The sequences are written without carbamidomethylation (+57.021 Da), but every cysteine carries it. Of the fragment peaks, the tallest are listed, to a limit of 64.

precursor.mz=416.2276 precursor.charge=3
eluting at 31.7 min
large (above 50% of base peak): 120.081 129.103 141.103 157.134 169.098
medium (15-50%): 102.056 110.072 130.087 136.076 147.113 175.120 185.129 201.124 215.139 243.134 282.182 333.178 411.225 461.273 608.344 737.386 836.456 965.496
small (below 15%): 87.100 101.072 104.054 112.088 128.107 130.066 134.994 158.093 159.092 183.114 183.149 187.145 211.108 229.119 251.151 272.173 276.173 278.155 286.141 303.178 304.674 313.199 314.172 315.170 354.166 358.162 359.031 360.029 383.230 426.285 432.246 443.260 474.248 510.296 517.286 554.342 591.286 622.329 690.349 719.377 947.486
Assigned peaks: 102.056: imm(E) | 120.081: imm(F) | 129.103: y1-H2O | 130.087: y1-NH3 | 141.103: a2 | 147.113: y1 | 157.134: int(AI-CO) | 169.098: b2 | 185.129: int(AI) | 201.124: int(EV-CO) | 211.108: int(EV-H2O) | 215.139: int(IE-CO) | 229.119: int(EV) | 243.134: int(IE) | 276.173: int(FK) | 282.182: b3 | 304.674: y5 2+ | 314.172: int(AIE) | 315.170: y3-H2O | 333.178: y3 | 358.162: int(EVE) | 383.230: a4 | 411.225: b4 | 443.260: y4-H2O | 461.273: y4 | 474.248: y8-H2O 2+ | 510.296: b5 | 608.344: y5 | 719.377: y6-H2O | 737.386: y6 | 836.456: y7 | 947.486: y8-H2O | 965.496: y8
Possible peptides:
* PAIEVEFKGEK (very strong, 99%)
Precursor error: +0.4 ppm
Explained intensity: 77%
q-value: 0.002
Protein match: Uncharacterized protein (FUG_LOCUS258077, A0A2H3HNI4)
Residues: 99-109
Organism: Gibberella zeae
Measured neutral mass: 1245.661 Da
Order not shown by the fragments: P1-A2, G9-E10

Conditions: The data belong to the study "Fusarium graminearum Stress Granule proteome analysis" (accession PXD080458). This sample is of Fusarium graminearum origin. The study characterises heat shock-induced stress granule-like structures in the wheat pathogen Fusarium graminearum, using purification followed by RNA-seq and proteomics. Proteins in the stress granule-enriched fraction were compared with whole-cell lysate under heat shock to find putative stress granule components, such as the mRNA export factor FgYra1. Sample details: extract: stress granule-enriched fraction. enzyme=trypsin. What were the spectra measured on? Q Exactive.